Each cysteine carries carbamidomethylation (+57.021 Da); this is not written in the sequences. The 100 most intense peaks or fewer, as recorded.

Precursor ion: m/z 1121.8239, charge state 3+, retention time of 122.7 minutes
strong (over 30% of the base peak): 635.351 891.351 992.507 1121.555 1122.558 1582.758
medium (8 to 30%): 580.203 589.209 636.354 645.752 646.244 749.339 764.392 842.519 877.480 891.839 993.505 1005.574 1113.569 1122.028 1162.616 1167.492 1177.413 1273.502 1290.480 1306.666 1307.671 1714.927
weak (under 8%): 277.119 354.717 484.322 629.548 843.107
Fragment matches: 277.119 internal-FE, 635.351 y(5), 636.354 y(5) isotope, 764.392 y(6), 877.480 y(7), 992.507 y(8), 993.505 y(8) isotope, 1162.616 y(10), 1177.413 b(10), 1290.480 b(11), 1306.666 y(12), 1307.671 y(12) isotope, 1582.758 y(14)
Putative peptide: CPCPTCGTENIYDNVFEGSGIDLEPSLYR
Confidence in the match: highly likely
Modified residues: only the fixed ones
Calculated mass: 3362.4530 Da
Precursor error: -0.9 ppm
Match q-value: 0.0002
Precursor neutral mass: 3362.450 Da

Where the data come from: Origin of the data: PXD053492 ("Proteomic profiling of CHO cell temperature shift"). The sample comes from Cricetulus griseus. Experimental condition: strain: CHO-K1 (monoclonal antibody producing); material: cells; medium: SFM-II; treatment: temperature shift to 31 °C. Proteins were cut into peptides with trypsin. The instrument was Orbitrap Eclipse, and the fragmentation method was HCD.